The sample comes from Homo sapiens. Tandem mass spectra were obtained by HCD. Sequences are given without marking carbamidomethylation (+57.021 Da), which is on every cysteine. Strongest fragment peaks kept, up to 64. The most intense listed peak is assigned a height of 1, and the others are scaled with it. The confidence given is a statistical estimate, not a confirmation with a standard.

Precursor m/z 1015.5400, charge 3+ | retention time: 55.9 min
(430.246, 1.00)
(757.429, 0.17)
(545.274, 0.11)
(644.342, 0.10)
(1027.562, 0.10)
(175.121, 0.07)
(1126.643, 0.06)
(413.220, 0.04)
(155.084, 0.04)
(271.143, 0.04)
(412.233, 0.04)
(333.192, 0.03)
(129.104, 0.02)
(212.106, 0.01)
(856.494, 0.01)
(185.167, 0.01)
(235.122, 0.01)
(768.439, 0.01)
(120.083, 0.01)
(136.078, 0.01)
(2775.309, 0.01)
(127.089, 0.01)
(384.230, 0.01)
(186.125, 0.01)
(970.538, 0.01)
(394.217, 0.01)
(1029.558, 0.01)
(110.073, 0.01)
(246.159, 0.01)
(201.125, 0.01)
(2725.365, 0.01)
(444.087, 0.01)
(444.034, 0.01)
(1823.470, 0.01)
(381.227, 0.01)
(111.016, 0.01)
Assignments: 175.12 y1, 246.16 y2, 333.19 y3, 430.25 y4, 545.27 y5, 644.34 y6, 757.43 y7, 856.49 y8, 970.54 y9, 1027.56 y10, 1126.64 y11, 412.23 y4-H2O, 413.22 y4-NH3, 127.09 internal GP-CO, 155.08 internal GP, 201.13 internal SL, 212.11 internal GPG, 271.14 internal VGN, 384.23 internal IVGN
ID: [Gln->pyro-Glu]-QSLRQKQPERLCSGPGIVGNVLVDPSAR
Confidence in the match: 90%
Next best: none close
Calculated monoisotopic mass: 3043.5985 Da
Error: -0.1 ppm
Share of listed intensity explained: 90%
Source protein: Mannose-1-phosphate guanylyltransferase catalytic subunit beta (GMPPB, Q9Y5P6)
Location: 234-261
Taxon: Homo sapiens
Measured neutral mass: 3043.598 Da